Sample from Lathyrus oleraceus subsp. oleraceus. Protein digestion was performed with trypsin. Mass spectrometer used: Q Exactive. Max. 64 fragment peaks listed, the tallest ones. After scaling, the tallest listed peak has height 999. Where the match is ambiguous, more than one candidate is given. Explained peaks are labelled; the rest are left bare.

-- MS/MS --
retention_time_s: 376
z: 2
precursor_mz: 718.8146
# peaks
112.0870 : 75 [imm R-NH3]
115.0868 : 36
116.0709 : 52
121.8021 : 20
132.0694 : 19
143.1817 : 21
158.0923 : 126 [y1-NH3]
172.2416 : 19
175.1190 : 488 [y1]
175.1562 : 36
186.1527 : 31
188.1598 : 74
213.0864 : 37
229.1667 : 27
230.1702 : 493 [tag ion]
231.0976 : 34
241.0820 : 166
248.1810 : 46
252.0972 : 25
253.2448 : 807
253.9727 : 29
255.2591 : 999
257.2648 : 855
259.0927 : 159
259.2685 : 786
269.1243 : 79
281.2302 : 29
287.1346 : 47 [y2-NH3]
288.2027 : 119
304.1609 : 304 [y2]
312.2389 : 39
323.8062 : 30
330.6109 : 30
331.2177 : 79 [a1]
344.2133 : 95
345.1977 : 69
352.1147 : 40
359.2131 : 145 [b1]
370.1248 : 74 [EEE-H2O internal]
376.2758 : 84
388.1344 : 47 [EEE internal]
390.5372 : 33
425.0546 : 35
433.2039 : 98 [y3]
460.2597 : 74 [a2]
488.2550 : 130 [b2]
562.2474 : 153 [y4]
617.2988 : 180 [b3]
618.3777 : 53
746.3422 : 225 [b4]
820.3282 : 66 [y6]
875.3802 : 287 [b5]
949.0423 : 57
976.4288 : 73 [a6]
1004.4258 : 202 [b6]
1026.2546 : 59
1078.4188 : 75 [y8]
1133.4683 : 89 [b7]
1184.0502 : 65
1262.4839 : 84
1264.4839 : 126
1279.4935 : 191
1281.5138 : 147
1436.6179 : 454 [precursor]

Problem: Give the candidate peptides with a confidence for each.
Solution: [TMT6plex]-EEEEEEEER, very strong, 99%

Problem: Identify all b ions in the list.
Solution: b1, b2, b3, b4, b5, b6 and b7.